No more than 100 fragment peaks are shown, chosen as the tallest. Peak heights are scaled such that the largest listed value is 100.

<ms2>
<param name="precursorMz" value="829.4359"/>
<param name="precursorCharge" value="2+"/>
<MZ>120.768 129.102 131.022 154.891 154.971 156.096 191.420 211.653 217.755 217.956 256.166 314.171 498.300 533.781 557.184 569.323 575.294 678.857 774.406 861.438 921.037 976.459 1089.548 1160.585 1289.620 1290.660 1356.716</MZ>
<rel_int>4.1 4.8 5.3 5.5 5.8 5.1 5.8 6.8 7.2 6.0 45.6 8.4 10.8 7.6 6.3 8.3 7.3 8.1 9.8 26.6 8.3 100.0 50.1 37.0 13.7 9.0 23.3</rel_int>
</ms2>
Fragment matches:
y(5): 575.294
y(7): 774.406
y(8): 861.438
y(9): 976.459
y(10): 1089.548
y(11): 1160.585
y(12): 1289.620
b(3): 256.166
b(5): 498.300
b(6): 569.323
y(1)-H2O: 129.102
LEA internal: 314.171
Shortlist:
1. AALLEAIN[Deamidated]SAQEGIEK (confident)
Modified residues: deamidation on N8; Monoisotopic mass: 1656.8570 Da; Precursor mass error: +0.1 ppm; Matched intensity: 74%; Precursor neutral mass: 1656.857 Da; Order not shown by the fragments: A1-L3, A10-Q11, E12-K16

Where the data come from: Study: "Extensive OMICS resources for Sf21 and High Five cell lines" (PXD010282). Organisms in this study: Spodoptera frugiperda and Trichoplusia ni. Experimental condition: strain: High Five; material: cells; extract: tryptic peptides, high pH reversed-phase prefractionated; method: MaxQuant Andromeda peak list, HCD FTMS. Digestion: trypsin. Fragment peaks have been charge-reduced to 1+ wherever their charge could be determined.